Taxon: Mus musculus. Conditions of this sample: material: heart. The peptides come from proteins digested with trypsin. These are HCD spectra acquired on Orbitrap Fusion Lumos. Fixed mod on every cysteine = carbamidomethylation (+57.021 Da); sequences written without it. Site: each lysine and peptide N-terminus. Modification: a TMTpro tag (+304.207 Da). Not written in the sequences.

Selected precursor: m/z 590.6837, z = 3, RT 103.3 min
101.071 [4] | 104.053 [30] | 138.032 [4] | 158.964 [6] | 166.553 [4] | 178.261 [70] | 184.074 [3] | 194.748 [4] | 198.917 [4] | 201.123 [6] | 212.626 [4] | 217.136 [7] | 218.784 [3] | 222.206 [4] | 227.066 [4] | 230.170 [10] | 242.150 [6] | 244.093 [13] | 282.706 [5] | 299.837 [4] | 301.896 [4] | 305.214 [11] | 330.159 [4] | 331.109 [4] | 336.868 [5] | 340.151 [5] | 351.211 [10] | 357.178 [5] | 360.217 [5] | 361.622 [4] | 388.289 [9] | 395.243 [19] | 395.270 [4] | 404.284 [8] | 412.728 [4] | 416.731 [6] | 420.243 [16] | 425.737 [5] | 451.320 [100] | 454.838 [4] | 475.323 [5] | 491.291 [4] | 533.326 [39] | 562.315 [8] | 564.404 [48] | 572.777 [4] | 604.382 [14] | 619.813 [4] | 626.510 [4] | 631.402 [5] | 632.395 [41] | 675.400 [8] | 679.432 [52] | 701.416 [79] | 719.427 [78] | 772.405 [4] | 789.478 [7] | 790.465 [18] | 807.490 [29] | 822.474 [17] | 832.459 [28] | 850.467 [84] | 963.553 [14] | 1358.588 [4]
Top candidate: DLVSMIQDLK
ID confidence: confident
PTMs: only the fixed ones | Chemical formula: C66[13C]14H138N14[15N]4O23S | Monoisotopic mass: 1769.0254 Da | Precursor mass error: +2.2 ppm | Intensity explained: 73% | Cleavages seen: 9 of 9 | Observed mass: 1769.029 Da
What each peak is:
101.071 immonium Q
104.053 immonium M
242.150 internal IQ
244.093 internal QD
282.706 y2++
305.214 tag ion
357.178 internal IQD
395.243 y4-H2O++
420.243 b1+
451.320 y1+
533.326 b2+
564.404 y2+
632.395 b3+
679.432 y3+
701.416 b4-H2O+
719.427 b4+
789.478 y4-H2O+
790.465 y4-NH3+
807.490 y4+
822.474 a5+
832.459 b5-H2O+
850.467 b5+
963.553 b6+